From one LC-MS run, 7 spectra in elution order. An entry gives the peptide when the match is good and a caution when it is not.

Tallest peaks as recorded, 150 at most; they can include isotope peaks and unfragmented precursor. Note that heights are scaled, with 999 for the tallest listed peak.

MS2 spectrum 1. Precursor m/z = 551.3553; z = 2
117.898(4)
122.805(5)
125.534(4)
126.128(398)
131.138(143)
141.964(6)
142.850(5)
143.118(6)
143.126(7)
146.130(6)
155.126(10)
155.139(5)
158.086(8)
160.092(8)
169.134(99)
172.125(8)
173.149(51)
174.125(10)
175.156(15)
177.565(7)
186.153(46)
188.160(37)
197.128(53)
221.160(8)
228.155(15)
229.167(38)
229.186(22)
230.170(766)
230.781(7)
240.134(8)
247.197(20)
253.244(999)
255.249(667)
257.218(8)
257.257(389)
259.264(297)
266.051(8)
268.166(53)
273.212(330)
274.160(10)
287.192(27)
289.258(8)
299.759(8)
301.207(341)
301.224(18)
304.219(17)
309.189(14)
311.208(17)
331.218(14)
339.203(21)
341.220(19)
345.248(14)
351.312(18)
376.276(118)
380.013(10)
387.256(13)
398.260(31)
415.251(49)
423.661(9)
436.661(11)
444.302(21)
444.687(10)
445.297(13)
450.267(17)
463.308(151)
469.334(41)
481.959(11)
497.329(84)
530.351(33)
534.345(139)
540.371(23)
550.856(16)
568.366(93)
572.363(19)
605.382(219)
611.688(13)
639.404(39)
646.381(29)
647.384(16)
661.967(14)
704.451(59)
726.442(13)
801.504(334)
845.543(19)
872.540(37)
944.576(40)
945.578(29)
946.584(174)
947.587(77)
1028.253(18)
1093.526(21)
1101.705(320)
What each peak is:
230.17 tag ion
126.13 reporter
301.21 b1
801.50 y6
273.21 a1
1101.71 precursor
605.38 y4
463.31 y2
131.14 reporter
534.35 y3
376.28 y1
568.37 b4
497.33 b3
704.45 y5
268.17 internal-PVA
469.33 a3
639.40 b5
398.26 b2
540.37 a4
339.20 internal-PVAA
726.44 b6
445.30 y2-H2O
Call: [+229.1629]-APVAASK[+229.1629] (confidence 0.99)
Bond coverage: 6 of 6

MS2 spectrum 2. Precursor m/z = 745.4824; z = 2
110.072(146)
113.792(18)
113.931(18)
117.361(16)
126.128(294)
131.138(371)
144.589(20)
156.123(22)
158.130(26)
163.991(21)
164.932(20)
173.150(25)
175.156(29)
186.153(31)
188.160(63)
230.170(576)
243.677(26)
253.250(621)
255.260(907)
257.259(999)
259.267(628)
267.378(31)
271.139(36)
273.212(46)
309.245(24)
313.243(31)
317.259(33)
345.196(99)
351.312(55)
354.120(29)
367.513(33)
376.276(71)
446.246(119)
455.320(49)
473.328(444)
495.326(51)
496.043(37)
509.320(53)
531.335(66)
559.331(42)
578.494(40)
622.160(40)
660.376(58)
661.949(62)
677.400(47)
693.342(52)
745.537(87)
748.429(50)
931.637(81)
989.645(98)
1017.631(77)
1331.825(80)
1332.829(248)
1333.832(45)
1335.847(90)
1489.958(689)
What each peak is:
1489.96 precursor
230.17 tag ion
473.33 y2
131.14 reporter
126.13 reporter
446.25 b2
345.20 b1
989.65 a5
931.64 y4
1017.63 b5
376.28 y1
531.34 a3
660.38 b4
509.32 b5++
455.32 y2-H2O
559.33 b3
Call: [+229.1629]-DTITK[+229.1629]PK[+229.1629] (confidence 0.98)
Bond coverage: 6 of 6

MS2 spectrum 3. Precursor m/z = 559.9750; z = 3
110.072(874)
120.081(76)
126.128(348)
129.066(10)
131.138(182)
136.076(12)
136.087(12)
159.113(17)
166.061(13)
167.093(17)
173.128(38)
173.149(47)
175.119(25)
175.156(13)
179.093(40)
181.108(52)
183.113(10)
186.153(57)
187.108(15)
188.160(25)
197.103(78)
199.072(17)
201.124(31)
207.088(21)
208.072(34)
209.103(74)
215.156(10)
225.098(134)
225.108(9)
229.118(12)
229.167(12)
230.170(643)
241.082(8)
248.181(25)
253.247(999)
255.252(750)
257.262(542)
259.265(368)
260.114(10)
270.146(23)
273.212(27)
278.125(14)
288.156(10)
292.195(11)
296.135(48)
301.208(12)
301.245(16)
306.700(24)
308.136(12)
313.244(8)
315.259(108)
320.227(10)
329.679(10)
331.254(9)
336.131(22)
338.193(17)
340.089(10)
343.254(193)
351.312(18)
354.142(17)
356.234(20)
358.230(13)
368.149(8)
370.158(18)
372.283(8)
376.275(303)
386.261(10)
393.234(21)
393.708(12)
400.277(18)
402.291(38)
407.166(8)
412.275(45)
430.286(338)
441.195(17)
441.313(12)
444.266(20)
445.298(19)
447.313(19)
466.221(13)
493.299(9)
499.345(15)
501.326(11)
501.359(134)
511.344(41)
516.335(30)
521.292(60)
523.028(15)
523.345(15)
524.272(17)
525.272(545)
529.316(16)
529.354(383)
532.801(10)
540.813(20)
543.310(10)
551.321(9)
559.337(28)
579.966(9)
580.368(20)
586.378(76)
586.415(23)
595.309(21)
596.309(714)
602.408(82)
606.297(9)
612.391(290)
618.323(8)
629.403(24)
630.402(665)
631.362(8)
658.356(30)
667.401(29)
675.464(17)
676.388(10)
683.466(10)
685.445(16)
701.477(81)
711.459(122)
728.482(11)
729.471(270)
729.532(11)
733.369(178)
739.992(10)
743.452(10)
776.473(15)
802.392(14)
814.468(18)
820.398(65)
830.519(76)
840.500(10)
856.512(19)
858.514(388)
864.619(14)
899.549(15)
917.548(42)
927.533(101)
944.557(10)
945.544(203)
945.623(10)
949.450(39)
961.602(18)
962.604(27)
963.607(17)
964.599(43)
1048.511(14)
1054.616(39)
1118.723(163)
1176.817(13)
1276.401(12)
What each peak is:
110.07 immonium H
596.31 y3
630.40 b4
230.17 tag ion
525.27 y2
858.51 b6
529.35 b3
126.13 reporter
430.29 b2
376.28 y1
612.39 b4-H2O
729.47 b5
945.54 b7
343.25 b1
131.14 reporter
733.37 y4
225.10 internal-SH
501.36 a3
711.46 b5-H2O
315.26 a1
927.53 b7-H2O
602.41 a4
701.48 a5
197.10 internal-SH-CO
830.52 a6
209.10 internal-HA
820.40 y5
181.11 internal-HA-CO
296.14 internal-SHA
412.28 b2-H2O
917.55 a7
511.34 b3-H2O
949.45 y6
173.13 internal-VT-CO
402.29 a2
201.12 internal-VT
270.15 internal-SVT-H2O
336.13 internal-ESH-H2O
207.09 internal-SH-H2O
159.11 internal-SV-CO
354.14 internal-ESH
187.11 internal-SV
278.13 internal-SHA-H2O
1048.51 y7
802.39 y5-H2O
466.22 y6-H2O++
229.12 internal-VE
183.11 internal-VT-H2O
288.16 internal-SVT
840.50 b6-H2O
532.80 b8-H2O++
Call: [+229.1629]-LSVTVESHAC[+45.9877]K[+229.1629] (confidence 0.90)

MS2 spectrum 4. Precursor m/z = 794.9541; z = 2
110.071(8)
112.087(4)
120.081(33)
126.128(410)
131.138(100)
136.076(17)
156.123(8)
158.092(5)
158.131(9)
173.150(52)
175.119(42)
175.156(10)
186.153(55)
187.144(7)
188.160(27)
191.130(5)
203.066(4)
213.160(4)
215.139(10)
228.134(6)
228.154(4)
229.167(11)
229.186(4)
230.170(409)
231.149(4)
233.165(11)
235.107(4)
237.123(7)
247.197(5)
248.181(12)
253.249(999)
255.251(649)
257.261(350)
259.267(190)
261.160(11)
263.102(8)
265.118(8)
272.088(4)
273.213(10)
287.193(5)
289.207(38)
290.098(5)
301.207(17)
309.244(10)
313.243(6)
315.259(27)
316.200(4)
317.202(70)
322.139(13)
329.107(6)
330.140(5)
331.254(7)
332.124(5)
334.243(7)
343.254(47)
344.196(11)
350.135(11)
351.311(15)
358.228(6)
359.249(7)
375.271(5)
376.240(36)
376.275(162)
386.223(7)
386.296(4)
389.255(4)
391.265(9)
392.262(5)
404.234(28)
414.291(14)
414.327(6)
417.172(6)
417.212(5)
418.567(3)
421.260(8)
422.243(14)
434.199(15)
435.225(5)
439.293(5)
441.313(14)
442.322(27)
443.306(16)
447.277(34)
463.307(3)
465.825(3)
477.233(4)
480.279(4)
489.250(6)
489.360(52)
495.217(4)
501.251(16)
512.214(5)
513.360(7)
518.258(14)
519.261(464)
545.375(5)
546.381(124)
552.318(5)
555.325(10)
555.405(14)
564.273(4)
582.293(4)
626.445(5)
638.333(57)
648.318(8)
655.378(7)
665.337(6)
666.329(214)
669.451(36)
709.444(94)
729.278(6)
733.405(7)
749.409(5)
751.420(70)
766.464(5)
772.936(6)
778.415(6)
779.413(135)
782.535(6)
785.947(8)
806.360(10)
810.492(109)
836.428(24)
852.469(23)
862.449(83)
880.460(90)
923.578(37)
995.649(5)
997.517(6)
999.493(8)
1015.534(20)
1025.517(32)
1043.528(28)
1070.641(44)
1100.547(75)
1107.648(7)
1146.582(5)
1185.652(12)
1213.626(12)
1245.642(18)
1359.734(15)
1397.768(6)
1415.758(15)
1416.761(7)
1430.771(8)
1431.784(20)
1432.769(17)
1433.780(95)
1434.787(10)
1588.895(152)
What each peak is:
519.26 b3
126.13 reporter
230.17 tag ion
666.33 b4
376.28 y1
1588.90 precursor
779.41 b5
546.38 y3
810.49 y5
131.14 reporter
709.44 y4
880.46 b6
862.45 b6-H2O
1100.55 b8
317.20 b1
751.42 a5
638.33 a4
489.36 y2
1070.64 y7
289.21 a1
923.58 y6
376.24 a2
120.08 immonium F
1025.52 b7-H2O
404.23 b2
1043.53 b7
852.47 a6
1015.53 a7
136.08 immonium Y
501.25 b3-H2O
322.14 internal-TYG
1213.63 b9
350.14 internal-SDF
785.95 precursor-H2O++
648.32 b4-H2O
386.22 b2-H2O
359.25 y1-NH3
332.12 internal-SDF-H2O
435.23 internal-LTYG
477.23 internal-DFLT
Call: [+229.1629]-SSDFLTYGLK[+229.1629] (confidence 0.80) / [+229.1629]-SSDFLTYGIK[+229.1629] (confidence 0.20)

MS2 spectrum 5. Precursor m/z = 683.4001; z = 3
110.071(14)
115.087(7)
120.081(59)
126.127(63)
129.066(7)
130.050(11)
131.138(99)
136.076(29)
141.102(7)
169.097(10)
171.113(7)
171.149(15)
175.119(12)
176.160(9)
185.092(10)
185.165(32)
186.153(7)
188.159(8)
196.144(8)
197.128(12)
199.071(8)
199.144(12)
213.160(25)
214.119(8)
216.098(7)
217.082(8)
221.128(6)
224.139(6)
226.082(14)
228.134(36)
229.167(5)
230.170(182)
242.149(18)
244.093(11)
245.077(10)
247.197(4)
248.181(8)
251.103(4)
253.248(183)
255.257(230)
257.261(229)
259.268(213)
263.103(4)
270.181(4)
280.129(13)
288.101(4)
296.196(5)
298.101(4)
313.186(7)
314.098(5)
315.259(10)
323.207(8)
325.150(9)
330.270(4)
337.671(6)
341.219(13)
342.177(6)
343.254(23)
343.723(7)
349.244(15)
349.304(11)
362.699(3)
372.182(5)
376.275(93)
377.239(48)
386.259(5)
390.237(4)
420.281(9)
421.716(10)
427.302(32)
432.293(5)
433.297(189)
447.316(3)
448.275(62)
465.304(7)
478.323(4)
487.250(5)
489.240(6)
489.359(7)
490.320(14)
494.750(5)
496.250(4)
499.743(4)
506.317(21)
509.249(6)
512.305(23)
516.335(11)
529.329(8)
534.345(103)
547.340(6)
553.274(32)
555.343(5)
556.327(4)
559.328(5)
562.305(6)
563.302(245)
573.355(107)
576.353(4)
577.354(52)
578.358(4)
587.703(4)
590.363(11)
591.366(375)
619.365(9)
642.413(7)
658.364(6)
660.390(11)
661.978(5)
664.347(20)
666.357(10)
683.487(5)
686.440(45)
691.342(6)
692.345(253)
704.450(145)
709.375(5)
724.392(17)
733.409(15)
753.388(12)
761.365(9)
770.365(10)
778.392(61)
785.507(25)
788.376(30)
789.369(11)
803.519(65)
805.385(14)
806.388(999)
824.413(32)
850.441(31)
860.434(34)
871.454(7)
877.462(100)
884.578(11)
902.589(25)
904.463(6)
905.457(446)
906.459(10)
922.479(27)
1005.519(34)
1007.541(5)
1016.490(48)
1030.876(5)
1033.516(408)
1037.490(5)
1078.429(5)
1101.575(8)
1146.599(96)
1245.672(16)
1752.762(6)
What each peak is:
806.39 b5
905.46 b6
1033.52 b7
591.37 y4
692.35 b4
563.30 b3
433.30 y2
230.17 tag ion
704.45 y5
573.36 y4-H2O
534.35 y3
877.46 a6
131.14 reporter
1146.60 b8
376.28 y1
803.52 y6
126.13 reporter
448.28 b2
778.39 a5
120.08 immonium F
377.24 b1
1016.49 b7-NH3
686.44 y5-H2O
228.13 internal-VQ
1005.52 a7
185.17 internal-IV-CO
788.38 b5-H2O
785.51 y6-H2O
213.16 internal-IV
902.59 y7
664.35 a4
242.15 internal-QI
1245.67 b9
171.15 internal-VV-CO
349.24 a1
226.08 internal-EN-H2O
341.22 internal-VQI
199.14 internal-VV
516.34 y3-H2O
244.09 internal-EN
789.37 b5-NH3
884.58 y7-H2O
906.46 b6 isotope
245.08 internal-DE
420.28 a2
217.08 internal-DE-CO
214.12 internal-NV
216.10 internal-GTG
343.72 y5-H2O++
171.11 internal-LG
342.18 internal-NVQ
270.18 internal-VLG
Call: [+229.1629]-FADENVQIVVLGTGK[+229.1629] (confidence 0.99)
Bond coverage: 14 of 14

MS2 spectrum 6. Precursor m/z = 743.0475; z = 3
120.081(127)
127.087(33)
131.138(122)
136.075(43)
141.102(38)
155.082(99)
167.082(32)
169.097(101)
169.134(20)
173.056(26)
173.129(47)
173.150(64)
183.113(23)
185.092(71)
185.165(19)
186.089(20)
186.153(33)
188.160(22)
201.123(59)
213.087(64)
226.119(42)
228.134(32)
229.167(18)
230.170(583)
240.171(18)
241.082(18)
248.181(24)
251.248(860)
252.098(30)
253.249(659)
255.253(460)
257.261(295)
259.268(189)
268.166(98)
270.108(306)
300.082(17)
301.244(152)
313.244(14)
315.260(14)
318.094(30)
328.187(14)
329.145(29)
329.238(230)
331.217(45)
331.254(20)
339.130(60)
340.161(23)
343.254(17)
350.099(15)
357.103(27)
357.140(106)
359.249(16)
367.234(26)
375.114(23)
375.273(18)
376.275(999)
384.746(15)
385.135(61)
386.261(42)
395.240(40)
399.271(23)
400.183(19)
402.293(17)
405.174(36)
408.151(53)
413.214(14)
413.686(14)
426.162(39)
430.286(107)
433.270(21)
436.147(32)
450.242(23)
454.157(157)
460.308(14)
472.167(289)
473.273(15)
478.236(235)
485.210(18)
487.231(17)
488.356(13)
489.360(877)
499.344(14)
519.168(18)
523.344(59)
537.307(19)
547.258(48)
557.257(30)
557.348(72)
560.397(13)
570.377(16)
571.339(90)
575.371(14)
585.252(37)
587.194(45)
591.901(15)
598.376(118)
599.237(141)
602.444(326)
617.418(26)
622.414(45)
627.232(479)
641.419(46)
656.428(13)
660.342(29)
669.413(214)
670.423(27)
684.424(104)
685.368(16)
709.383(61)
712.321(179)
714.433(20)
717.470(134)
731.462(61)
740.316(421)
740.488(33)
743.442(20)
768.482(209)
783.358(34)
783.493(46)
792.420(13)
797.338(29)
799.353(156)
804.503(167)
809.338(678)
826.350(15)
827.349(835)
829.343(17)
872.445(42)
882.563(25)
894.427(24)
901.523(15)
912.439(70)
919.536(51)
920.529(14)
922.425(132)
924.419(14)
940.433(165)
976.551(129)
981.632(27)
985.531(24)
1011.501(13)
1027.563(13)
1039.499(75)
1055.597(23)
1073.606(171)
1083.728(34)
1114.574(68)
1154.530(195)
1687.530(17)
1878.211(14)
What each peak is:
376.28 y1
489.36 y2
827.35 b5
809.34 b5-H2O
230.17 tag ion
627.23 b3
740.32 b4
602.44 y3
270.11 internal-DPG
472.17 internal-PGDSD
478.24 b2
329.24 b1
1154.53 b8
712.32 a4
1073.61 y8
804.50 y5
940.43 b6
799.35 a5
301.24 a1
599.24 a3
717.47 y4
922.43 b6-H2O
976.55 y7
131.14 reporter
357.14 internal-PGDS
155.08 internal-PG
1039.50 b7
185.09 internal-DP-CO
912.44 a6
213.09 internal-DP
385.14 internal-DPGD
201.12 internal-LS
919.54 y6
173.13 internal-LS-CO
585.25 internal-PGDSDI
127.09 internal-PG-CO
318.09 internal-DSD
173.06 internal-GD
375.11 internal-GDSD
183.11 internal-LS-H2O
1055.60 y8-H2O
450.24 a2
537.31 y8++
300.08 internal-DSD-H2O
359.25 y1-NH3
901.52 y6-H2O
328.19 internal-IVD
1011.50 a7
Call: [+229.1629]-VC[+45.9877]C[+45.9877]LSIVDPGDSDIIK[+229.1629] (confidence 0.90)
Probably co-isolated: [+229.1629]-TVPAAVPAVVFLSGGQSEEEASVNLNAINQIK[+229.1629]/5 at m/z 743.02, with b2 430.29, b4 598.38, y3 617.42, b5 669.41, y4 731.46, b6 768.48

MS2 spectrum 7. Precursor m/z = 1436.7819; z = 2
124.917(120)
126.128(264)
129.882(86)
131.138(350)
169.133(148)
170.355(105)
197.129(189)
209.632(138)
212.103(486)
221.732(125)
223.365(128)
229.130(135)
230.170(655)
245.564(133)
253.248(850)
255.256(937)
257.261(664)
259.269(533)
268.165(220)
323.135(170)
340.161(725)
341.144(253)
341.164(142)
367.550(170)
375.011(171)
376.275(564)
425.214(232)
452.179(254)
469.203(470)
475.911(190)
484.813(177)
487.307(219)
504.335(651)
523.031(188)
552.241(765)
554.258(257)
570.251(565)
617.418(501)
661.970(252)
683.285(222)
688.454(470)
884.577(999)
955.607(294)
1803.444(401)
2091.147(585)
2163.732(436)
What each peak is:
884.58 y6
340.16 internal-PNQ
230.17 tag ion
504.34 y2
570.25 internal-PNQET
376.28 y1
617.42 y3
469.20 internal-PNQE
688.45 y4
131.14 reporter
955.61 y7
126.13 reporter
554.26 b5
268.17 internal-APV
487.31 y2-NH3
341.16 internal-PNQ isotope
Call: [+42.0106]-ATPNQETIDTFISITGVSAPVALQK[+229.1629] (confidence 0.90)
Bond coverage: 7 of 24

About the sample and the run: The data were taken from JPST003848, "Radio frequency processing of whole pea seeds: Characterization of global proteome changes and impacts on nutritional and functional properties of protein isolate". The sample originates from Lathyrus oleraceus subsp. oleraceus. Sample details: material: seed protein isolate. For digestion, trypsin was used. Data acquired on Q Exactive.